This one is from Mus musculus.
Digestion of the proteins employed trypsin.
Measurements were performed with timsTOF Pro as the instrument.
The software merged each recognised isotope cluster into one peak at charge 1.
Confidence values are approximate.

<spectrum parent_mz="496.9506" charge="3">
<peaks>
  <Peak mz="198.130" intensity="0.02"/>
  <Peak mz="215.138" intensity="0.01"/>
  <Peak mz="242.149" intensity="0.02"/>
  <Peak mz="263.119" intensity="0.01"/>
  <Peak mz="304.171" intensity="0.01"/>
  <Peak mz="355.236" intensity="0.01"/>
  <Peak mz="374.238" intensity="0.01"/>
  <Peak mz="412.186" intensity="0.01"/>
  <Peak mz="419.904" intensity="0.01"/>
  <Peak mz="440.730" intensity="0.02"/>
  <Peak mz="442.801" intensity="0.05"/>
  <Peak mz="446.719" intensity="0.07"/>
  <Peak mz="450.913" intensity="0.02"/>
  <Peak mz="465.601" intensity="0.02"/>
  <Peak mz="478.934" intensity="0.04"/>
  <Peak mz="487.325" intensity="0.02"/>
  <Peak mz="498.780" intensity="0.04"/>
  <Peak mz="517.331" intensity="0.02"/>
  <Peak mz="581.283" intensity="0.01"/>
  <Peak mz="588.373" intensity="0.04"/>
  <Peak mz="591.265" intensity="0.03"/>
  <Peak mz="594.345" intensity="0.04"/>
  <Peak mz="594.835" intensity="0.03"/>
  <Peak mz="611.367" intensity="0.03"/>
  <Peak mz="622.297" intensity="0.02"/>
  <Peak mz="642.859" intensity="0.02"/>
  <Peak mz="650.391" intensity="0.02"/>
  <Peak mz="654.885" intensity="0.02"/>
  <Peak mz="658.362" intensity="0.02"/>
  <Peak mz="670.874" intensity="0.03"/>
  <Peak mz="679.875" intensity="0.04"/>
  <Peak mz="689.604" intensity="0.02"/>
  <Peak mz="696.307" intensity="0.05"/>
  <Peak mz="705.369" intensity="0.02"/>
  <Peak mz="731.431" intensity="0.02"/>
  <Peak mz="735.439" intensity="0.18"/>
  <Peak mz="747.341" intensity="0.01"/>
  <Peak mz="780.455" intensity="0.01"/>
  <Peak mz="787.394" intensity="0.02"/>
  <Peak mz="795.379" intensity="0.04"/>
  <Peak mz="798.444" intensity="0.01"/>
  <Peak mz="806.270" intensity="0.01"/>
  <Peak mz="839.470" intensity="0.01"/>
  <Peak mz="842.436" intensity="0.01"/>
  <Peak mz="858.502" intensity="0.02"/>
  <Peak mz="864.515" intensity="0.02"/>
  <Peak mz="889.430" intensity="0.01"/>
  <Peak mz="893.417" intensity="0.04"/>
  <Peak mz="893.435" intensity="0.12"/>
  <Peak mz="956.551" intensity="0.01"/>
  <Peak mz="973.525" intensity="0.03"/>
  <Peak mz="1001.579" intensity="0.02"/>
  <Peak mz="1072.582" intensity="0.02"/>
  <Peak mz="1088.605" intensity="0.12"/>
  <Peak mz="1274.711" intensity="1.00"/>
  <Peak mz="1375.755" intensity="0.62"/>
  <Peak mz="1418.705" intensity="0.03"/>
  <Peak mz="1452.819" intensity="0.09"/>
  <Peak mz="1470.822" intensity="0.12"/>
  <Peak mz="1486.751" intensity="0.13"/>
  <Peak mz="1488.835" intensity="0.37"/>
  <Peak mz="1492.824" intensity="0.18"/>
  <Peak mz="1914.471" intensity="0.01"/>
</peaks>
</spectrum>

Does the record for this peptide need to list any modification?
The answer is yes: hydroxyisobutyrylation on K7.

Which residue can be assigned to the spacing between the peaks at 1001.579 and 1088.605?
Peak-to-peak difference 87.026; matches serine (S), residue mass 87.032.

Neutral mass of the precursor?
It comes to 1487.830 Da, via (m/z − 1.00728) × 3.

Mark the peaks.
y4 at 374.238 | y5 at 487.325 | y6 at 650.391 | y7 at 864.515 | y8 at 1001.579 | y9 at 1088.605 | y10^2 at 594.345 | y11 at 1274.711 | y12 at 1375.755 | b2 at 215.138 | b7 at 839.470 | y12-17^2 at 679.875 | p at 1488.835

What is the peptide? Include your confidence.
LTSVSHK[hydroxyisobutyryl]YLGIGK (90%)

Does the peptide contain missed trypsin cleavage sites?
There are none.

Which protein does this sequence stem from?
Presequence protease, mitochondrial (Pitrm1, Q8K411), residues 1000 to 1012.